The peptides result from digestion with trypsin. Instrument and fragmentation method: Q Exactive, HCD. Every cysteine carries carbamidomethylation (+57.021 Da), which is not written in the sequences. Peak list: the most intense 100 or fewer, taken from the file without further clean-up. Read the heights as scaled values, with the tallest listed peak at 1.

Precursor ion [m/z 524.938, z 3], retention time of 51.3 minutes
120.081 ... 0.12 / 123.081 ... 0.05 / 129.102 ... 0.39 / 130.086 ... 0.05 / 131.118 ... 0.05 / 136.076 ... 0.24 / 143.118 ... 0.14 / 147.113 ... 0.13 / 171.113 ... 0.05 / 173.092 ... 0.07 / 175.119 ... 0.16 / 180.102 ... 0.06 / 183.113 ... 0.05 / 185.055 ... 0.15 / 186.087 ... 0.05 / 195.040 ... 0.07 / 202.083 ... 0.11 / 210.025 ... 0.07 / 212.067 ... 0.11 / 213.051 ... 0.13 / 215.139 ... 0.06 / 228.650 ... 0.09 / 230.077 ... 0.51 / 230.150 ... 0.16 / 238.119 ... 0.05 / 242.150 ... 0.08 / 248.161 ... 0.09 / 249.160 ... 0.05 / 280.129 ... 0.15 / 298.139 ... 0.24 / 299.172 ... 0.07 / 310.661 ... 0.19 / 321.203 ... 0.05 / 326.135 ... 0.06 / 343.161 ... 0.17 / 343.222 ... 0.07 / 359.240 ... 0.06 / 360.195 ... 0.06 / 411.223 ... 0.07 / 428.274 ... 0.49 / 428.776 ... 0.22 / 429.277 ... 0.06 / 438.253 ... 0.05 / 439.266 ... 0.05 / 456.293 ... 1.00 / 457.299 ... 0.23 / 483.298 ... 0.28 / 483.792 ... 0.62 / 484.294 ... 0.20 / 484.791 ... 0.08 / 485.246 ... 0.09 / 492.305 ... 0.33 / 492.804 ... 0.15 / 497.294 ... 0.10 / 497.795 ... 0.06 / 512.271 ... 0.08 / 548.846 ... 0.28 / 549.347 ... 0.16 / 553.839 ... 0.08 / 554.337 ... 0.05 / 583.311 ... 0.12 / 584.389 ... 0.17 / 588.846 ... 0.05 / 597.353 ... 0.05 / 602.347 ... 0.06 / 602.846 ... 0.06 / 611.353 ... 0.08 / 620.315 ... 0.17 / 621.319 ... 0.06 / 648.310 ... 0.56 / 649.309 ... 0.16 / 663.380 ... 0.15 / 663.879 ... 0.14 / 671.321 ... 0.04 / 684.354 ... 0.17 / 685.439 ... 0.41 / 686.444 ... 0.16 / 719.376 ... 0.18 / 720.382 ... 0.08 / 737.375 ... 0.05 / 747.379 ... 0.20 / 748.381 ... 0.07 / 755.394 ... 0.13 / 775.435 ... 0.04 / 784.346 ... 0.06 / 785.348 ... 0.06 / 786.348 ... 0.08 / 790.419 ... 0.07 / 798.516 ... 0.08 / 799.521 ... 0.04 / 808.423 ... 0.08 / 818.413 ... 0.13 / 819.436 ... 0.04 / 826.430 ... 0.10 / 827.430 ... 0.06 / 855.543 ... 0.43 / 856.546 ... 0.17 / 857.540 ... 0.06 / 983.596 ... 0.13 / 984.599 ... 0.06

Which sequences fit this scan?
AARDAYVAATATYTK - 0.99

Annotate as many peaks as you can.
129.102 -> y1-H2O | 130.086 -> y1-NH3 | 136.076 -> immonium Y | 147.113 -> y1 | 230.150 -> y2-H2O | 248.161 -> y2 | 411.223 -> y3 | 485.246 -> b5 | 512.271 -> y4 | 583.311 -> y5 | 620.315 -> a6 | 621.319 -> a6 iso1 | 648.310 -> b6 | 649.309 -> b6 iso1 | 684.354 -> y6 | 737.375 -> y7-H2O | 747.379 -> b7 | 748.381 -> b7 iso1 | 755.394 -> y7 | 790.419 -> a8 | 808.423 -> y8-H2O | 818.413 -> b8 | 826.430 -> y8 | 827.430 -> y8 iso1

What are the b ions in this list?
b5, b6, b7 and b8.

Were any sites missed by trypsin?
Cleavage did not occur after R3; the total is 1.

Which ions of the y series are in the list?
y1, y2, y3, y4, y5, y6, y7 and y8.